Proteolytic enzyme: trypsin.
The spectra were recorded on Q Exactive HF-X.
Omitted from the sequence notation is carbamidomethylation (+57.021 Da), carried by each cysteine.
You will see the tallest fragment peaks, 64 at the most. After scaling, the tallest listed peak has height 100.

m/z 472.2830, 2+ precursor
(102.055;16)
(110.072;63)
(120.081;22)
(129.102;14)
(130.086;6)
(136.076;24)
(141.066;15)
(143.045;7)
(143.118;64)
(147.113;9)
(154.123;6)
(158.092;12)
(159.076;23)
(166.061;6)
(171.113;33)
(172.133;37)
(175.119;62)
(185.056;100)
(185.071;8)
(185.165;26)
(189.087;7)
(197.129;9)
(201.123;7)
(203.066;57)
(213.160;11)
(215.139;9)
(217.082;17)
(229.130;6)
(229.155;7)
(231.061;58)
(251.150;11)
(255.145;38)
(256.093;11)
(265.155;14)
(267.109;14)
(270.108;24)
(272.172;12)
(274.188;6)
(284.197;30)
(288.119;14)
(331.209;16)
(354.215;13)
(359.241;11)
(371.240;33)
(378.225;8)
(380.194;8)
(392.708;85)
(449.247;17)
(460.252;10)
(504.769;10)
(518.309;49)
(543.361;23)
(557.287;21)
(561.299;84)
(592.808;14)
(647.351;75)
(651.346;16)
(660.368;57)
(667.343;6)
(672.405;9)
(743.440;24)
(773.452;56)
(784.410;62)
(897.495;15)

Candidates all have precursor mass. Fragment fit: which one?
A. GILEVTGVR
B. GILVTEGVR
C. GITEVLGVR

B fits best.

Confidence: 99%
Matched peaks: y1 175.119 | y2 274.188 | y3 331.209 | y4 460.252 | y5 561.299 | y6 660.368 | y7 773.452 | b2 171.113 | b3 284.197 | y1-NH3 158.092 | y7-H2O++ 378.225 | a2 143.118 | int TEG-H2O 270.108 | int TEG 288.119 | imm E 102.055
Likely interfering peptide: DDASEIHEFPVR/3 at m/z 472.22, with b2 231.061 | y3 371.240 | y4 518.309 | y5 647.351 | y6 784.410 | y7 897.495